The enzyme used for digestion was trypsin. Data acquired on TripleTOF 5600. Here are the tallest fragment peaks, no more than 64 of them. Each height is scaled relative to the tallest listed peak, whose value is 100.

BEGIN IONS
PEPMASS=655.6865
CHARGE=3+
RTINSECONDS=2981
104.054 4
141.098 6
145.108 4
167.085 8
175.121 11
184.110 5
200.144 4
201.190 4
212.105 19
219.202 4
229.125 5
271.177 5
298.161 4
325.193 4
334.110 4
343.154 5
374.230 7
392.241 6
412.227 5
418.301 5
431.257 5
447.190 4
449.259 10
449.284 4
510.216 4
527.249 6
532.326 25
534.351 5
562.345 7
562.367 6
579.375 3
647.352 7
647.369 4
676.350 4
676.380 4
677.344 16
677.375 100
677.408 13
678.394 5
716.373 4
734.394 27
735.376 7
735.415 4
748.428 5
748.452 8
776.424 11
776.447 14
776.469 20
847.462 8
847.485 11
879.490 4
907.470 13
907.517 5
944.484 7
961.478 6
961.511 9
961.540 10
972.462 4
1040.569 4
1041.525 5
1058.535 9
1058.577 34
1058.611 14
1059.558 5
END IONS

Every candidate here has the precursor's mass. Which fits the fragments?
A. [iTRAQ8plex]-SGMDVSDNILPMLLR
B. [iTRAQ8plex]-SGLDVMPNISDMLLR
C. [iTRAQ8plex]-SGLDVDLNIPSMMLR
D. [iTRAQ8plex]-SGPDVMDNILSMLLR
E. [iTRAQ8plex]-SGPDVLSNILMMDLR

Candidate B. Looking at matched b and y ions, we get 4 for A, 13 for B, 8 for C, 4 for D and 3 for E.

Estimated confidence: 99%
Ion assignments: 175.121 = y1+ +R; 532.326 = y4+ +MLL; 647.352 = y5+ +D; 734.394 = y6+ +S; 847.462 = y7+ +I; 961.511 = y8+ +N; 1058.577 = y9+ +P; 392.241 = b1+ +[iTRAQ8plex]-S; 449.259 = b2+ +G; 562.345 = b3+ +L; 677.375 = b4+ +D; 776.447 = b5+ +V; 907.470 = b6+ +M; 271.177 = y2-NH3+; 716.373 = y6-H2O+; 944.484 = y8-NH3+; 1040.569 = y9-H2O+; 1041.525 = y9-NH3+; 431.257 = b2-H2O+; 534.351 = a3+; 748.452 = a5+; 879.490 = a6+; 447.190 = ISDM internal; 104.054 = imm. M